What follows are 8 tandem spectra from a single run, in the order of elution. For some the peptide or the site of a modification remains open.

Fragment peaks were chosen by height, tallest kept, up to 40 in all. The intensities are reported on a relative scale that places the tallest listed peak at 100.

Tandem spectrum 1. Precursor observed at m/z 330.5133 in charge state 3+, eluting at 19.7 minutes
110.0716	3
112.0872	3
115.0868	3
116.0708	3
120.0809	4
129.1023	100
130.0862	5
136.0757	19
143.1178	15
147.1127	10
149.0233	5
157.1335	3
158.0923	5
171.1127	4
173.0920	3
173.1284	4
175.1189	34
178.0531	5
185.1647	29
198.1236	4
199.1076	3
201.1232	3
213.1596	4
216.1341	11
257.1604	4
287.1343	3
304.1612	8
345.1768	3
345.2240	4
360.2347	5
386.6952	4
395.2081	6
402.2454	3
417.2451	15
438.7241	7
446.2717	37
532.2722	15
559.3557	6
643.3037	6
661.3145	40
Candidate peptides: unassigned

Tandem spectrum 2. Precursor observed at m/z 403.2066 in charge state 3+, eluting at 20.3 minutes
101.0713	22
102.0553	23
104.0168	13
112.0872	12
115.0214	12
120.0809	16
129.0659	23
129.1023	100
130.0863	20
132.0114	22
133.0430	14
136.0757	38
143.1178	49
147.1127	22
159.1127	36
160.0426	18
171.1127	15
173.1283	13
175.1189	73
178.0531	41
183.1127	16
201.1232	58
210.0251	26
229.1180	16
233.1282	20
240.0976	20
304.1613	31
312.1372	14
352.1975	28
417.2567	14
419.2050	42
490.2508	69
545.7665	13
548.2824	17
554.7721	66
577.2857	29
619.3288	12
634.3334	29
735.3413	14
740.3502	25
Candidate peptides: {"QQLPYC(cam)NKR at M+1": 0.98}
Bonds covered: 5 of 8
Fragment ions:
| m/z | ion |
|---|---|
| 101.0713 | a1 |
| 112.0872 | imm R-NH3 |
| 133.0430 | imm C(cam) |
| 136.0757 | imm Y |
| 175.1189 | y1 |
| 240.0976 | b2-NH3 |
| 352.1975 | b3-H2O |
| 417.2567 | y3 |
| 419.2050 | y6^2 |
| 577.2857 | y4 |
| 740.3502 | y5 |

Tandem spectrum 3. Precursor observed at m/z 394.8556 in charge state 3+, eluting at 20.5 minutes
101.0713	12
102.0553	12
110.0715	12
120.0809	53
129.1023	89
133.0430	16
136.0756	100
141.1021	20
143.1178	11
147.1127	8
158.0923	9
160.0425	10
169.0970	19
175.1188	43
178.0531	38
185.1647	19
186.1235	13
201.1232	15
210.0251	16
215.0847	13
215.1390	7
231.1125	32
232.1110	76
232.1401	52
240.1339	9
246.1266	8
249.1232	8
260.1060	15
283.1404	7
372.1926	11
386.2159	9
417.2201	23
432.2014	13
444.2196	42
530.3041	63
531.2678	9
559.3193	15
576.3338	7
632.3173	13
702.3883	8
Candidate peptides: {"EFYNK(cam)PDGR": 0.50, "(cam)-EFYNKPDGR": 0.20}
Fragment ions (top candidate):
| m/z | ion |
|---|---|
| 102.0553 | a1 |
| 120.0809 | imm F |
| 136.0756 | imm Y |
| 158.0923 | y1-NH3 |
| 175.1188 | y1 |
| 232.1401 | y2 |
| 249.1232 | a2 |
| 372.1926 | y6^2 |
| 444.2196 | y4 |

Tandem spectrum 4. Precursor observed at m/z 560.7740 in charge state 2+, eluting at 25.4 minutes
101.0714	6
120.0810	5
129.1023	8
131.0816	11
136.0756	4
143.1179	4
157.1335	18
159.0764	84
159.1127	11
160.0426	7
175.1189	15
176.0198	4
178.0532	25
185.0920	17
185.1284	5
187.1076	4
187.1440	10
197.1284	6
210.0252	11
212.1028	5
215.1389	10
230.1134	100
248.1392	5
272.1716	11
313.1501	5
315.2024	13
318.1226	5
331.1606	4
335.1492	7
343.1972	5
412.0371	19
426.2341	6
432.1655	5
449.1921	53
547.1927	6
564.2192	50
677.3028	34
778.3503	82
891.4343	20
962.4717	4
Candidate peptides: {"TGAITLN(deam)NC(cam)R": 0.98}
Mass error: -0.7 ppm
Bonds covered: 8 of 9
Fragment ions:
| m/z | ion |
|---|---|
| 131.0816 | a2 |
| 157.1335 | int(AI-CO) |
| 159.0764 | b2 |
| 175.1189 | y1 |
| 185.1284 | int(AI) |
| 187.1440 | int(IT-CO) |
| 197.1284 | int(IT-H2O) |
| 212.1028 | b3-H2O |
| 215.1389 | int(IT) |
| 230.1134 | b3 |
| 315.2024 | a4 |
| 318.1226 | y2-NH3 |
| 335.1492 | y2 |
| 343.1972 | b4 |
| 426.2341 | b5-H2O |
| 432.1655 | y3-NH3 |
| 449.1921 | y3 |
| 547.1927 | y4-NH3 |
| 564.2192 | y4 |
| 677.3028 | y5 |
| 778.3503 | y6 |
| 891.4343 | y7 |
| 962.4717 | y8 |

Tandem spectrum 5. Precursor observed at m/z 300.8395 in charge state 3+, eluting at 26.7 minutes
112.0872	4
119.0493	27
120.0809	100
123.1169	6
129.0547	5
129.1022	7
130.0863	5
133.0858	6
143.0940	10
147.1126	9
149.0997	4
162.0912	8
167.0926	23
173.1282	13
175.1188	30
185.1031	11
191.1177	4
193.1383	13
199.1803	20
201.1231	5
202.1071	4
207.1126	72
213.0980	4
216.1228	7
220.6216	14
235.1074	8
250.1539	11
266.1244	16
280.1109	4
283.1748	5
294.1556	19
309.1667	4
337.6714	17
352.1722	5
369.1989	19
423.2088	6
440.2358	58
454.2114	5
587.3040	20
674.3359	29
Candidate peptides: {"LLSFAH(cam)R": 0.90}
Mass error: -1.2 ppm
Bonds covered: 5 of 6
Fragment ions:
| m/z | ion |
|---|---|
| 112.0872 | imm R-NH3 |
| 120.0809 | imm F |
| 173.1282 | int(LS-CO) |
| 175.1188 | y1 |
| 185.1031 | y2^2 |
| 199.1803 | a2 |
| 201.1231 | int(LS) |
| 207.1126 | int(SF-CO) |
| 220.6216 | y3^2 |
| 235.1074 | int(SF) |
| 266.1244 | int(AH(cam)) |
| 294.1556 | y4^2 |
| 337.6714 | y5^2 |
| 352.1722 | y2-NH3 |
| 369.1989 | y2 |
| 423.2088 | y3-NH3 |
| 440.2358 | y3 |
| 587.3040 | y4 |
| 674.3359 | y5 |

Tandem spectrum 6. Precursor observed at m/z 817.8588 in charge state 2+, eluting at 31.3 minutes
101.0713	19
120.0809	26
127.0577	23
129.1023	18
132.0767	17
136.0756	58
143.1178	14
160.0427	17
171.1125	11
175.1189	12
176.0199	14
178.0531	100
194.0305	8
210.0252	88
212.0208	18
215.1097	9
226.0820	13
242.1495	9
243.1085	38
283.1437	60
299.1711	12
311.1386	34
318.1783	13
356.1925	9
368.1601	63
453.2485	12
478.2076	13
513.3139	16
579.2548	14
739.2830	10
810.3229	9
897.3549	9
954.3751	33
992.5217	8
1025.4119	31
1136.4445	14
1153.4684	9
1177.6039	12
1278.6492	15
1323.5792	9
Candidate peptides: {"YFGLQAGSAC(cam)TC(cam)GNK at M+1": 0.99}
Bonds covered: 11 of 14
Fragment ions:
| m/z | ion |
|---|---|
| 101.0713 | imm Q |
| 120.0809 | imm F |
| 129.1023 | y1-H2O |
| 136.0756 | imm Y |
| 143.1178 | int(GL-CO) |
| 171.1125 | int(GL) |
| 242.1495 | int(LQ) |
| 283.1437 | a2 |
| 299.1711 | int(GLQ) |
| 311.1386 | b2 |
| 318.1783 | y3 |
| 368.1601 | b3 |
| 478.2076 | y4 |
| 579.2548 | y5 |
| 739.2830 | y6 |
| 810.3229 | y7 |
| 897.3549 | y8 |
| 954.3751 | y9 |
| 1025.4119 | y10 |
| 1136.4445 | y11-NH3 |
| 1153.4684 | y11 |
| 1323.5792 | y13 |

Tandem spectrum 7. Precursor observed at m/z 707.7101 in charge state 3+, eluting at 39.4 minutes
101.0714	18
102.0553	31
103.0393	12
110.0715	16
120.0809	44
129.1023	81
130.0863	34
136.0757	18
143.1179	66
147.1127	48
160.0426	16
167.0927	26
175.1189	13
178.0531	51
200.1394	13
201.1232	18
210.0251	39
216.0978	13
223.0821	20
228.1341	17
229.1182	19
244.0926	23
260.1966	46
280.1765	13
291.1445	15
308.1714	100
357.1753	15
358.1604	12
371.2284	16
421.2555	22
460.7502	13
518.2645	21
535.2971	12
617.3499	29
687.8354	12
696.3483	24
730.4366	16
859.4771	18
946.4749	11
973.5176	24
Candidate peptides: {"(cam)-LHLNKEQDLNEIVEELK": 0.40, "LH(cam)LNKEQDLNEIVEELK": 0.35}
Fragment ions (top candidate):
| m/z | ion |
|---|---|
| 101.0714 | imm Q |
| 102.0553 | imm E |
| 110.0715 | imm H |
| 129.1023 | y1-H2O |
| 130.0863 | y1-NH3 |
| 143.1179 | a1 |
| 147.1127 | y1 |
| 200.1394 | int(LN-CO) |
| 201.1232 | int(DL-CO) |
| 216.0978 | int(QD-CO) |
| 228.1341 | int(LN) |
| 229.1182 | int(DL) |
| 244.0926 | int(QD) |
| 260.1966 | y2 |
| 280.1765 | a2 |
| 308.1714 | b2 |
| 357.1753 | int(QDL) |
| 358.1604 | int(VEE) |
| 371.2284 | y3-H2O |
| 421.2555 | b3 |
| 460.7502 | b7^2 |
| 518.2645 | b8^2 |
| 535.2971 | b4 |
| 617.3499 | y5 |
| 687.8354 | b11-NH3^2 |
| 696.3483 | b11^2 |
| 730.4366 | y6 |
| 859.4771 | y7 |
| 973.5176 | y8 |

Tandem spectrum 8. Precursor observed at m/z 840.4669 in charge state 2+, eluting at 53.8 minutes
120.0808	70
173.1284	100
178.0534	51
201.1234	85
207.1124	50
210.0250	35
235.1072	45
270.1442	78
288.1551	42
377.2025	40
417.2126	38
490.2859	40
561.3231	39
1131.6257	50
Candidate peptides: {"SLSFLEQTVIALTEK at M+1": 0.90}
Bonds covered: 6 of 14
Fragment ions:
| m/z | ion |
|---|---|
| 120.0808 | imm F |
| 173.1284 | a2 |
| 201.1234 | b2 |
| 207.1124 | int(SF-CO) |
| 235.1072 | int(SF) |
| 270.1442 | b3-H2O |
| 288.1551 | b3 |
| 377.2025 | y3 |
| 417.2126 | b4-H2O |
| 490.2859 | y4 |
| 561.3231 | y5 |
| 1131.6257 | y10 |

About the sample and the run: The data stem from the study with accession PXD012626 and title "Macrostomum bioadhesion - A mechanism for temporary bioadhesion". The sample was prepared from Macrostomum lignano. Conditions of this sample: strain: DV1; material: adhesive footprints. The digest was prepared with trypsin. The spectra come from Q Exactive, and fragmentation was by HCD.